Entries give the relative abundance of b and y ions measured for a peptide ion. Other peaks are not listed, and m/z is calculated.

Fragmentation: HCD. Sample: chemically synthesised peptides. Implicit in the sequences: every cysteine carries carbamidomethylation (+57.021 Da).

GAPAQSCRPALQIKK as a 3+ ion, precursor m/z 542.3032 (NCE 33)
129.066 17 b2
147.113 21 y1
226.119 6 b3
275.208 12 y2
297.156 12 b4
388.292 4 y3
555.280 33 b11^2
557.332 6 y9^2
600.848 38 y10^2
664.877 77 y11^2
700.396 100 y12^2
748.922 92 y13^2
797.524 6 y7
1109.552 8 b11

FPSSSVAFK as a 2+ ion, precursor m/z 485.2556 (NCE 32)
147.113 10 y1
245.128 10 b2
294.181 13 y2
332.160 1 b3
365.218 11 y3
411.721 100 y8^2
464.287 3 y4
551.319 7 y5
638.351 22 y6
676.330 3 b7
725.383 73 y7
822.436 30 y8

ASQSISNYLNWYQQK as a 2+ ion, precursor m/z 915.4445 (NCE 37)
147.113 23 y1
159.076 26 b2
275.171 44 y2
287.135 23 b3
374.167 52 b4
403.230 35 y3
566.293 100 y4
752.373 65 y5
851.389 7 b8
866.416 49 y6
979.500 28 y7
1142.563 19 y8
1343.638 38 y10

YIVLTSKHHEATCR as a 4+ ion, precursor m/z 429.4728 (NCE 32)
175.119 6 y1
277.155 11 b2
335.150 3 y2
375.845 1 y9^3
376.223 3 b3
387.172 21 y6^2
409.528 8 y10^3
436.197 8 y3
447.223 12 y11^3
455.701 41 y7^2
480.246 9 y12^3
507.234 28 y4
519.749 11 y8^2
563.265 30 y9^2
613.788 100 y10^2
636.277 35 y5
670.330 74 y11^2
719.865 14 y12^2
773.336 53 y6
910.395 34 y7
1038.490 1 y8

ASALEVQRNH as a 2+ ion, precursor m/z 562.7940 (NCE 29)
156.077 33 y1
159.076 12 b2
230.114 28 b3
270.120 7 y2
327.178 5 y5^2
343.198 16 b4
391.699 14 y6^2
426.221 19 y3
448.241 42 y7^2
472.240 16 b5
483.759 49 y8^2
527.275 35 y9^2
554.279 100 y4
571.309 5 b6
653.348 61 y5
782.390 81 y6
855.468 7 b8
895.474 23 y7
966.512 11 y8
969.511 19 b9

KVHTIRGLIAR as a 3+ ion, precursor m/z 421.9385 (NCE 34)
175.119 18 y1
228.171 2 b2
246.156 2 y2
343.227 1 y6^2
359.240 3 y3
365.230 1 b3
399.769 6 y7^2
450.293 29 y8^2
509.830 13 b9^2
518.822 100 y9^2
529.346 7 y5
568.357 64 y10^2

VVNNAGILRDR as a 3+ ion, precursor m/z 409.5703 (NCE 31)
175.119 10 y1
199.144 6 b2
365.222 3 y6^2
400.741 5 y7^2
457.762 11 y8^2
498.267 1 b5
514.783 100 y9^2
564.318 41 y10^2

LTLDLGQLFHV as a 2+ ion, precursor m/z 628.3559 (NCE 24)
215.139 56 b2
255.145 20 y2
328.223 3 b3
402.214 14 y3
407.235 4 y7^2
443.250 41 b4
515.298 20 y4
521.290 30 y9^2
556.334 20 b5
569.816 6 b10^2
571.814 10 y10^2
613.356 4 b6
643.356 9 y5
700.378 100 y6
741.414 7 b7
813.462 43 y7
854.498 3 b8
928.489 81 y8
1001.567 3 b9
1041.573 87 y9
1142.620 18 y10

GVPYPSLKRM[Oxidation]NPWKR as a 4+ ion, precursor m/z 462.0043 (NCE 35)
157.097 26 b2
175.119 44 y1
234.134 18 y5^3
293.677 6 y4^2
303.214 6 y2
420.557 3 b11^3
444.584 8 y10^3
452.908 3 b12^3
476.935 100 y11^3
489.293 4 y3
502.266 3 y7^2
514.934 5 b13^3
531.289 13 y12^3
563.640 3 y13^3
566.314 6 y8^2
586.346 6 y4
622.856 10 y9^2
630.332 33 b11^2
666.372 32 y10^2
678.858 24 b12^2
700.389 3 y5
714.898 95 y11^2
771.898 1 b13^2
796.430 9 y12^2

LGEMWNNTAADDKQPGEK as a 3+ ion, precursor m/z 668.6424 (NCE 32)
147.113 22 y1
171.113 45 b2
276.155 3 y2
300.155 54 b3
333.177 7 y3
343.695 2 y6^2
401.209 6 y7^2
430.230 100 y4
458.722 2 y8^2
494.241 6 y9^2
529.759 6 y10^2
558.288 10 y5
580.283 11 y11^2
617.275 4 b5
637.305 16 y12^2
694.326 29 y13^2
731.318 2 b6
787.366 34 y14^2
801.410 17 y7
845.361 3 b7
852.886 17 y15^2
916.437 17 y8
917.407 9 y16^2
929.407 4 b17^2
945.918 21 y17^2
946.409 22 b8
987.474 25 y9
1058.511 25 y10
1159.559 14 y11
1273.602 8 y12
1387.645 9 y13

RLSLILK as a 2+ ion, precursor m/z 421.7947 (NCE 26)
147.113 51 y1
260.197 30 y2
292.200 2 b5^2
357.224 1 b3
373.281 2 y3
470.309 30 b4
583.393 100 b5
696.477 69 b6

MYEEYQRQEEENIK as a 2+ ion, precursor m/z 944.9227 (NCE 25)
147.113 35 y1
260.197 24 y2
295.111 12 b2
374.240 44 y3
424.154 9 b3
503.282 47 y4
553.196 12 b4
632.325 29 y5
668.828 26 y10^2
693.785 9 b10^2
733.350 50 y11^2
758.306 21 b11^2
761.368 6 y6
797.871 26 y12^2
815.328 100 b12^2
871.870 88 b13^2
879.402 9 y13^2
1000.419 9 b7
1257.521 24 b9
1386.563 29 b10
1515.606 18 b11
1629.649 21 b12
1742.733 9 b13